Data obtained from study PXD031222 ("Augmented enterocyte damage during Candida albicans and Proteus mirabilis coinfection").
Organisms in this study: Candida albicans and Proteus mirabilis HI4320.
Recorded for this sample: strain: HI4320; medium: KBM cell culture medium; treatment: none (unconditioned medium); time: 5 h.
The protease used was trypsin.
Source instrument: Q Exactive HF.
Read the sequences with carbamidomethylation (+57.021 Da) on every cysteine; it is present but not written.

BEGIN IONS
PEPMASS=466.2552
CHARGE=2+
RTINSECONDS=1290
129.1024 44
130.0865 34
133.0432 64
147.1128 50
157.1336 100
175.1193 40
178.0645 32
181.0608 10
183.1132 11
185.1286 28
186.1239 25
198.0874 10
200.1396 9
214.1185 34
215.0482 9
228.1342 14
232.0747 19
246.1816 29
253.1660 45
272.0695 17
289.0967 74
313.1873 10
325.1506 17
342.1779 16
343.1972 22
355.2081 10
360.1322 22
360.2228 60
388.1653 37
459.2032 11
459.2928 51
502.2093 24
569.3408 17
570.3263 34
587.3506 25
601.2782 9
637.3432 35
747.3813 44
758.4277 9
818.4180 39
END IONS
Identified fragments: 147.1128 y1; 246.1816 y2; 360.2228 y3; 459.2928 y4; 587.3506 y5; 747.3813 y6; 818.4180 y7; 185.1286 b2; 129.1024 y1-H2O; 130.0865 y1-NH3; 343.1972 y3-NH3; 570.3263 y5-NH3; 157.1336 a2; 186.1239 internal VN-CO; 200.1396 internal QV-CO; 214.1185 internal VN; 228.1342 internal QV; 232.0747 internal AC; 289.0967 internal CQ; 313.1873 internal VNV; 342.1779 internal QVN; 360.1322 internal ACQ; 388.1653 internal CQV; 459.2032 internal ACQV; 502.2093 internal CQVN; 133.0432 imm. C(cam)
ID: LACQVNVK - 99%
PTMs: only the fixed ones; Backbone bonds with an ion: 7 of 7; Measured neutral mass: 930.496 Da